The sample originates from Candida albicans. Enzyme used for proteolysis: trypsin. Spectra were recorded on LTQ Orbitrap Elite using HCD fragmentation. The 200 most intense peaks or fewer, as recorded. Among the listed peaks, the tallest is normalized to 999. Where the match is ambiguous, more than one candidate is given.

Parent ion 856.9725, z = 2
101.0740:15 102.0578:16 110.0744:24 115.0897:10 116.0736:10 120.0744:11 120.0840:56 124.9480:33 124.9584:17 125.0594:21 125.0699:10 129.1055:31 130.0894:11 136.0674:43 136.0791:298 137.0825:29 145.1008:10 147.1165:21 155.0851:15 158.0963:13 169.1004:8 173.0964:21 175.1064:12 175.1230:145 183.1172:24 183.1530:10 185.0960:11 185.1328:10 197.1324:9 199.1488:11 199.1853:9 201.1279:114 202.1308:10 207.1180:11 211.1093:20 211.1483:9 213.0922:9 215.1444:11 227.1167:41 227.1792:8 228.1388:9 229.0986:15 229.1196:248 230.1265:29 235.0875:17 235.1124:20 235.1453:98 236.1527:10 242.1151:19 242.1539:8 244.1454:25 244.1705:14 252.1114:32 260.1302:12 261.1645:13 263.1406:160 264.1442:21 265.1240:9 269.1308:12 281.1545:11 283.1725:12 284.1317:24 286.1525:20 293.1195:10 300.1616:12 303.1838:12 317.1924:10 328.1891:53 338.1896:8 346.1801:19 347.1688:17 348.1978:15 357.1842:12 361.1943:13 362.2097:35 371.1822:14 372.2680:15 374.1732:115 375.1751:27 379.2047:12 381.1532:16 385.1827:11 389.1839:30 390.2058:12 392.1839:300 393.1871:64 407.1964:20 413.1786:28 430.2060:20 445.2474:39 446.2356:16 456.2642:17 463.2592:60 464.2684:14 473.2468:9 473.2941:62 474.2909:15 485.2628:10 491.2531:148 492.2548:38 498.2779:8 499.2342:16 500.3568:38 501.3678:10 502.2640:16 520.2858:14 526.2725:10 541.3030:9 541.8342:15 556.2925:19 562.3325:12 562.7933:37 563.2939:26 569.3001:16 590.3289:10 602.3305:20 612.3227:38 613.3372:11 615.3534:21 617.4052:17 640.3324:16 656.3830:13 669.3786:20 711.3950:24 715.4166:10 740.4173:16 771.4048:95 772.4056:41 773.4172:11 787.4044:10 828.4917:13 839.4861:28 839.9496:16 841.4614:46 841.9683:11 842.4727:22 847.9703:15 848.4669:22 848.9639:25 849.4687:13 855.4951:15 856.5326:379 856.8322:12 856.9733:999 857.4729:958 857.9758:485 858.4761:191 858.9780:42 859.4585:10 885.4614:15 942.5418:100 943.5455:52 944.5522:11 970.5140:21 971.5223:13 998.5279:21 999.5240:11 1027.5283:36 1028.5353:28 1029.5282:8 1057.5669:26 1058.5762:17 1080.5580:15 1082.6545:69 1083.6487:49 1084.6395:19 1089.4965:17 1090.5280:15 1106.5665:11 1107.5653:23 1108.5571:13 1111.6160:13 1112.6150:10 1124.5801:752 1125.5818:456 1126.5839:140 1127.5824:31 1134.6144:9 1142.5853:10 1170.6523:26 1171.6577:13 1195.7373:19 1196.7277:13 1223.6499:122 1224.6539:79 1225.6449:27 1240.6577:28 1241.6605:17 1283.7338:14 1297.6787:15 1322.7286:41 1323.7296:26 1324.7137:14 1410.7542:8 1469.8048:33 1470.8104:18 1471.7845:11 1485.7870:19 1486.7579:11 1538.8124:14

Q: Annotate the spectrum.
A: 175.1230 (y1) | 602.3305 (y5) | 715.4166 (y6) | 828.4917 (y7) | 942.5418 (y8) | 1057.5669 (y9) | 1170.6523 (y10) | 1283.7338 (y11) | 1469.8048 (y13) | 244.1454 (b2) | 430.2060 (b4) | 656.3830 (b6) | 771.4048 (b7) | 998.5279 (b9) | 1111.6160 (b10) | 1240.6577 (b11) | 1297.6787 (b12) | 1410.7542 (b13) | 1538.8124 (b14) | 286.1525 (y2-NH3) | 456.2642 (y4-NH3) | 463.2592 (y8-NH3^2+) | 520.2858 (y9-H2O^2+) | 227.1167 (b2-NH3) | 284.1317 (b3-NH3) | 413.1786 (b4-NH3) | 491.2531 (b9-NH3^2+) | 612.3227 (b11-NH3^2+) | 640.3324 (b12-H2O^2+) | 847.9703 (precursor-H2O^2+) | 848.4669 (precursor-NH3^2+) | 856.9733 (precursor^2+) | 772.4056 (b7 13C) | 848.9639 (precursor-NH3^2+ 13C) | 849.4687 (precursor-NH3^2+ 13C2) | 857.4729 (precursor^2+ 13C) | 857.9758 (precursor^2+ 13C2) | 858.4761 (precursor^2+ 13C3) | 943.5455 (y8 13C) | 944.5522 (y8 13C2) | 999.5240 (b9 13C) | 1058.5762 (y9 13C) | 1112.6150 (b10 13C) | 1171.6577 (y10 13C) | 1241.6605 (b11 13C) | 1470.8104 (y13 13C)

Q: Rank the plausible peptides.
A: {"SRGEIIDNLIEGLQR": "99%"}
Further peaks fit a co-eluting peptide: EVYVVPGETALAFYR (2+, m/z 857.45): 229.1196 (b2) | 392.1839 (b3) | 556.2925 (y4) | 669.3786 (y5) | 841.4614 (y7) | 1027.5283 (y9) | 1124.5801 (y10) | 1223.6499 (y11) | 1485.7870 (y13)